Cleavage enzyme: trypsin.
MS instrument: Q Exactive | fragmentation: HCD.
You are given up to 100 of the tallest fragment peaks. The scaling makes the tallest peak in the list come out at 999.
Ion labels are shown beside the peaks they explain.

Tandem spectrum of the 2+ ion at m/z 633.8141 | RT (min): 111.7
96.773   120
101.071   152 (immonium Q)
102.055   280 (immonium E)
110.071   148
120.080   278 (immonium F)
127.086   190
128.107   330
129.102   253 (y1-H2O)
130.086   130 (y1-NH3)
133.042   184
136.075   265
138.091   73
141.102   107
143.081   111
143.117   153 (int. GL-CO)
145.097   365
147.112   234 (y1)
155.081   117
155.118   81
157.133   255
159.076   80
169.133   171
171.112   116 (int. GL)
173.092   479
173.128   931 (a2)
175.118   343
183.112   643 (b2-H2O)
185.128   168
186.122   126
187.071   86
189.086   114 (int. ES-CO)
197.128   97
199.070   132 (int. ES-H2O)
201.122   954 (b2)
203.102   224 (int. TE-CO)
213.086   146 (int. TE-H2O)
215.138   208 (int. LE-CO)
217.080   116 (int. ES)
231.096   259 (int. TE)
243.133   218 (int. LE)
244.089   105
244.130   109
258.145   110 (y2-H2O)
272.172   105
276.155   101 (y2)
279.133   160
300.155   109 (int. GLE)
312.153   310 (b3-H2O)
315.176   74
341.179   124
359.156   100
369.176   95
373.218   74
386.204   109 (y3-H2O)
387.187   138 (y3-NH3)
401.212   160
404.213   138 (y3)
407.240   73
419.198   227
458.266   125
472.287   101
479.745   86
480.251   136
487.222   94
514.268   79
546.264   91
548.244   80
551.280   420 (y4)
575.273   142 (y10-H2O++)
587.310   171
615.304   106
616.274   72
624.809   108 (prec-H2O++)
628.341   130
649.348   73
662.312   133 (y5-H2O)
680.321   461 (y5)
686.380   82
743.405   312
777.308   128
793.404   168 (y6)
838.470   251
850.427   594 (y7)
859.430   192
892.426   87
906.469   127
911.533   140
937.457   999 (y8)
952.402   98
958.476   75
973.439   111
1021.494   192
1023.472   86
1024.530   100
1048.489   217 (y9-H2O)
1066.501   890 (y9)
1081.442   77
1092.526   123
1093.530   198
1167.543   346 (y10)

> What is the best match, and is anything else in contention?
VTESGLEFQEK
Confidence: very high, 99%